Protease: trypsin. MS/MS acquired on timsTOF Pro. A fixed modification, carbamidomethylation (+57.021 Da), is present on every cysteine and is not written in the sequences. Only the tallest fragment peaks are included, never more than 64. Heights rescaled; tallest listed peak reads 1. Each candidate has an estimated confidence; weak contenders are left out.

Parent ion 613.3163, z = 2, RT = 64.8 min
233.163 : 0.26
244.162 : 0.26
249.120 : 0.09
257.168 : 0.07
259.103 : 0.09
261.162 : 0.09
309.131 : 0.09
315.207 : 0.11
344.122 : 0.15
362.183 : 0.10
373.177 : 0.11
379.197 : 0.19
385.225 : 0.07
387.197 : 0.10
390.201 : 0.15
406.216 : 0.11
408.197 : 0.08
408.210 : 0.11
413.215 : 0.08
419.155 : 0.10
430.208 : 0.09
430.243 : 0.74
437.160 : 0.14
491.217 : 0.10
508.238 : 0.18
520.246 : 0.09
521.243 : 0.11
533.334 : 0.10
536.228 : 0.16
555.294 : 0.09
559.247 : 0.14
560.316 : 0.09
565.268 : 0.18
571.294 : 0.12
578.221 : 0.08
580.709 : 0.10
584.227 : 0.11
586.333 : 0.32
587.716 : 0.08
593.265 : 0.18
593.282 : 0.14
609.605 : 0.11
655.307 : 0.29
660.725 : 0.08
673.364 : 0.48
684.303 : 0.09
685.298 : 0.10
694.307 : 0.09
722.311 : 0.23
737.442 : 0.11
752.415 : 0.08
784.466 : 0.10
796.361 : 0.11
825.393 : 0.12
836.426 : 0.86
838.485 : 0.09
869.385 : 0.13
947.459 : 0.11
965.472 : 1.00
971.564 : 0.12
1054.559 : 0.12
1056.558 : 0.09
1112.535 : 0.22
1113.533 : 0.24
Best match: IFEYSGVWPK [0.99]
Mods: none
Theoretical neutral mass: 1224.6179 Da
Error: +0.1 ppm
Cleavages seen: 7 of 9
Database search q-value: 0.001
Peak annotations:
233.163,a2
244.162,y2
261.162,b2
390.201,b3
413.215,y3-NH3
430.208,int SGVW
430.243,y3
586.333,y5
673.364,y6
836.426,y7
947.459,y8-H2O
965.472,y8
1112.535,y9
1113.533,y9 isotope